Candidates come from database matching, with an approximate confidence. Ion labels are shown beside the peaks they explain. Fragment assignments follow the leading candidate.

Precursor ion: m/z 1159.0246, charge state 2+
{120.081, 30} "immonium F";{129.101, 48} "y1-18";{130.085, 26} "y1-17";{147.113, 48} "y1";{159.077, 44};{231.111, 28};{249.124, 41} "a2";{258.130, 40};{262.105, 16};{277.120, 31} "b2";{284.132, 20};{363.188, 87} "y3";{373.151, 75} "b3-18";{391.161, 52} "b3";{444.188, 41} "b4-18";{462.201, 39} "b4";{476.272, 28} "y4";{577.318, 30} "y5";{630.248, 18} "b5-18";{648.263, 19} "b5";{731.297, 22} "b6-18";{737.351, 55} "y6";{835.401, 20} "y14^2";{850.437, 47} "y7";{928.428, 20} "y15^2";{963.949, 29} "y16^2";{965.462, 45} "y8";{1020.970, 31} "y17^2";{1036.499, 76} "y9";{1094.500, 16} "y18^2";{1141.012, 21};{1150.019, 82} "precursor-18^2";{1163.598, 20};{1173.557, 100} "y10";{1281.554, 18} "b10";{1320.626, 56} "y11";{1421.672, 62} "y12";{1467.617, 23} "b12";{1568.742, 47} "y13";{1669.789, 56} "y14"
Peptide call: EFNAE[+57.0215]TFTFHADIC[+57.0215]TLSEK
Estimated confidence: 90%
Formula: C102H149N25O35S | Calculated monoisotopic mass: 2316.0369 Da | Explained intensity: 88% | Bond coverage: 17 of 18 | Observed mass: 2316.035 Da | Order taken from the database: S17-E18

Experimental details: Species of origin: Homo sapiens. The peptides result from digestion with trypsin. Instrument used: Orbitrap Exploris 480.